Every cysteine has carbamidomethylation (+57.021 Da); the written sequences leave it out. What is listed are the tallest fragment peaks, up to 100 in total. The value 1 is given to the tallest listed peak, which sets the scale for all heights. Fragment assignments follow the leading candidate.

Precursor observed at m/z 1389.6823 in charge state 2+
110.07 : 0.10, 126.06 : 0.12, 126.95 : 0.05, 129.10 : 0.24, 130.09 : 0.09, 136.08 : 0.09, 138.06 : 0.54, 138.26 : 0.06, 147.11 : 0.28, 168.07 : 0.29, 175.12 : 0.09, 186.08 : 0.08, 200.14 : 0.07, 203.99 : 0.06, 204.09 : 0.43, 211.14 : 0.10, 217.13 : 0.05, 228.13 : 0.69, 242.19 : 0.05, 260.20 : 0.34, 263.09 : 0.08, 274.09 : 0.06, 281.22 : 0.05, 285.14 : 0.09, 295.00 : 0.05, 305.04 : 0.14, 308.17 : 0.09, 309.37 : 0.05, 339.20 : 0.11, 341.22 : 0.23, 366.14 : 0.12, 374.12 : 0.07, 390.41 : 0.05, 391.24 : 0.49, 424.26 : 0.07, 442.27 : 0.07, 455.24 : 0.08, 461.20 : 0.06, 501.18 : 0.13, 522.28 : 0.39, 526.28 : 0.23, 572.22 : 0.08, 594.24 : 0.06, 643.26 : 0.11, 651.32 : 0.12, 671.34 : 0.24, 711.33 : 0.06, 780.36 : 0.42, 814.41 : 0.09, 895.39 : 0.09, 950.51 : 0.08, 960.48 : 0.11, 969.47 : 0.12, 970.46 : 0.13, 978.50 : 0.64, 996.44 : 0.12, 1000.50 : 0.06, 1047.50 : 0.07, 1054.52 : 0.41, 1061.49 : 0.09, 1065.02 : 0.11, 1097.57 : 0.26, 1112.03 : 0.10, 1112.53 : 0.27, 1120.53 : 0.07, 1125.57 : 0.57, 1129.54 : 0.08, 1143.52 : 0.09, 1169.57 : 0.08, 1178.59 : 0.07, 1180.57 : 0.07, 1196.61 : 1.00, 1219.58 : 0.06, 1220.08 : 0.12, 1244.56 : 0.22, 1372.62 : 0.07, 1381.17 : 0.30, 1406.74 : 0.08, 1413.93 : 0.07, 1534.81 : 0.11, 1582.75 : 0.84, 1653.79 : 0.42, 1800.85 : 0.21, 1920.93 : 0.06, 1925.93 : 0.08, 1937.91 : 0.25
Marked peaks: 110.07 -> Imm-H | 129.10 -> y1-H2O+ | 130.09 -> y1-NH3+ | 147.11 -> y1+ | 200.14 -> a2+ | 211.14 -> internal-PL | 228.13 -> b2+ | 242.19 -> y2-H2O+ | 260.20 -> y2+ | 263.09 -> internal-MM | 285.14 -> internal-HF | 308.17 -> internal-GIH | 339.20 -> internal-PLQ | 341.22 -> b3+ | 374.12 -> internal-DEE | 391.24 -> y3+ | 424.26 -> b4-H2O+ | 442.27 -> b4+ | 455.24 -> internal-GIHF | 522.28 -> y4+ | 651.32 -> y5+ | 671.34 -> b6+ | 711.33 -> b7-NH3+ | 780.36 -> y6+ | 895.39 -> y7+ | 950.51 -> a9+ | 960.48 -> b9-H2O+ | 969.47 -> y16++ | 978.50 -> b9+ | 996.44 -> y8+ | 1054.52 -> y18++ | 1097.57 -> a10+ | 1112.03 -> y19++ | 1120.53 -> b20-NH3++ | 1125.57 -> b10+ | 1143.52 -> y9+ | 1178.59 -> b11-H2O+ | 1196.61 -> b11+ | 1219.58 -> y21++ | 1220.08 -> y21++ iso1 | 1244.56 -> y10+ | 1372.62 -> y11+ | 1381.17 -> parent-NH3++ | 1406.74 -> b13+ | 1534.81 -> b14+ | 1582.75 -> y13+ | 1653.79 -> y14+ | 1800.85 -> y15+ | 1937.91 -> y16+
Best hit: LNITNN(deam)GIHFAPLQTFTDEEMMIK - high
PTMs: deamidation on N6 | Calculated mass: 2777.3404 Da | Precursor mass error: +3.5 ppm | Matched intensity: 72% | Cleavages seen: 20 of 23 | Source protein: Short/branched chain specific acyl-CoA dehydrogenase, mitochondrial (ACADSB, P45954) | Protein positions: 42-65 | Measured neutral mass: 2777.350 Da | Stretches of unproven order: L1-N2, G7-I8, P12-L13

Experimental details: organism=Homo sapiens. The sample: material: kidney tissue; method: LC-MS/MS, Q Exactive HF. Note that fragmentation was by HCD.